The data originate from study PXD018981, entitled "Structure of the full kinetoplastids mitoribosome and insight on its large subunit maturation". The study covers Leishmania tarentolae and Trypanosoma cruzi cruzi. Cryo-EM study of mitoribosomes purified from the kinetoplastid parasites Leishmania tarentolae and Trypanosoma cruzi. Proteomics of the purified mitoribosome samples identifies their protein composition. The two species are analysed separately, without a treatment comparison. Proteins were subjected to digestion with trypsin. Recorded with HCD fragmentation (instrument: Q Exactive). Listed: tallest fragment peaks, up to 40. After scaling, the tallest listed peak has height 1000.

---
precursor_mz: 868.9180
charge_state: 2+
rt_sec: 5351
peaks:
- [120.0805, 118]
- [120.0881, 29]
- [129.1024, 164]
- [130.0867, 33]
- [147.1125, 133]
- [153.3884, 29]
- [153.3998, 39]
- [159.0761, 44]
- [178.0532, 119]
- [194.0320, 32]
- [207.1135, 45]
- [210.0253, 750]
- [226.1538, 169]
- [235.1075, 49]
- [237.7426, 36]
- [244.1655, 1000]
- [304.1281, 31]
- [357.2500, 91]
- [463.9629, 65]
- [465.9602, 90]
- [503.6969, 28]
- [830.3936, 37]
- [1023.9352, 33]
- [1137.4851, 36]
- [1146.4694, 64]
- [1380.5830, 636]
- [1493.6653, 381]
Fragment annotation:
  120.0805 F immonium
  129.1024 y1-H2O
  130.0867 y1-NH3
  147.1125 y1
  207.1135 a2
  226.1538 y2-H2O
  235.1075 b2
  244.1655 y2
  304.1281 b3-H2O
  357.2500 y3
  1380.5830 b13
  1493.6653 b14
Rank 1: FSSGGDAMREVQDIPK (prob. 90%)
Modifications: none | Calculated mass: 1735.8199 Da | Mass error: +0.9 ppm | Bonds covered: 4 of 15 | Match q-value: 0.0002 | Source protein: Uncharacterized protein (LtaPh_0302100, A0A640K950)